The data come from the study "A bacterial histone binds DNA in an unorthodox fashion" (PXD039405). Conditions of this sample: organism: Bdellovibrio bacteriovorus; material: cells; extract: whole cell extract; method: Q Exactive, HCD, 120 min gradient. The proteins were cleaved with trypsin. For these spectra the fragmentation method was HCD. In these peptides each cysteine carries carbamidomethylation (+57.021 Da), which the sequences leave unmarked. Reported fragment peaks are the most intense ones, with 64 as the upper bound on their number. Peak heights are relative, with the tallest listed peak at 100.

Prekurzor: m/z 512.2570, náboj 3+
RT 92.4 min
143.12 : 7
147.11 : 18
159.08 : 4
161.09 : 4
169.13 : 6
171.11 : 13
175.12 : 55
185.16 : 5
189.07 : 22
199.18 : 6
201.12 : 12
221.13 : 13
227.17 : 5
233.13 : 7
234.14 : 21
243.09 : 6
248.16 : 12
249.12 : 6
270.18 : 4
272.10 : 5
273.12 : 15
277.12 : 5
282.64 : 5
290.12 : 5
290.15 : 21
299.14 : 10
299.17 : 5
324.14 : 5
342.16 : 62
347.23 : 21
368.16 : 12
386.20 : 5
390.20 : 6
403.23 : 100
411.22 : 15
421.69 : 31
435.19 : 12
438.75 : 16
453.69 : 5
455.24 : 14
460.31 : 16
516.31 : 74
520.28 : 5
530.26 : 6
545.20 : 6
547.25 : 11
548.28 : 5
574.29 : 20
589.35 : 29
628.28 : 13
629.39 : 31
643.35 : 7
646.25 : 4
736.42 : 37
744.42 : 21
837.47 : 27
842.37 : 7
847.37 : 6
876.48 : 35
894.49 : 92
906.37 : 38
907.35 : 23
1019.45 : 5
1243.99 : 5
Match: M(ox)LTHEYDLLIDR
How sure: firm
Modified residues: oxidation on M1 | Calculated monoisotopic mass: 1533.7497 Da | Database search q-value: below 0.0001 | Protein's organism: Bdellovibrio bacteriovorus | Order not shown by the fragments: M1-E5
Assignments:
143.12 : 7 ?
147.11 : 18 ?
159.08 : 4 ?
161.09 : 4 ?
169.13 : 6 ?
171.11 : 13 ?
175.12 : 55 y1
185.16 : 5 ?
189.07 : 22 ?
199.18 : 6 ?
201.12 : 12 ?
221.13 : 13 ?
227.17 : 5 ?
233.13 : 7 a2
234.14 : 21 ?
243.09 : 6 ?
248.16 : 12 ?
249.12 : 6 ?
270.18 : 4 ?
272.10 : 5 ?
273.12 : 15 y2-NH3
277.12 : 5 ?
282.64 : 5 ?
290.12 : 5 ?
290.15 : 21 y2
299.14 : 10 ?
299.17 : 5 ?
324.14 : 5 ?
342.16 : 62 ?
347.23 : 21 ?
368.16 : 12 internal THE
386.20 : 5 y3-NH3
390.20 : 6 ?
403.23 : 100 y3
411.22 : 15 ?
421.69 : 31 ?
435.19 : 12 ?
438.75 : 16 ?
453.69 : 5 b7^2+
455.24 : 14 ?
460.31 : 16 ?
516.31 : 74 y4
520.28 : 5 ?
530.26 : 6 ?
545.20 : 6 internal HEYD
547.25 : 11 ?
548.28 : 5 ?
574.29 : 20 ?
589.35 : 29 ?
628.28 : 13 b5
629.39 : 31 y5
643.35 : 7 ?
646.25 : 4 ?
736.42 : 37 ?
744.42 : 21 y6
837.47 : 27 ?
842.37 : 7 b7-CH4SO
847.37 : 6 ?
876.48 : 35 ?
894.49 : 92 ?
906.37 : 38 b7
907.35 : 23 ?
1019.45 : 5 b8
1243.99 : 5 ?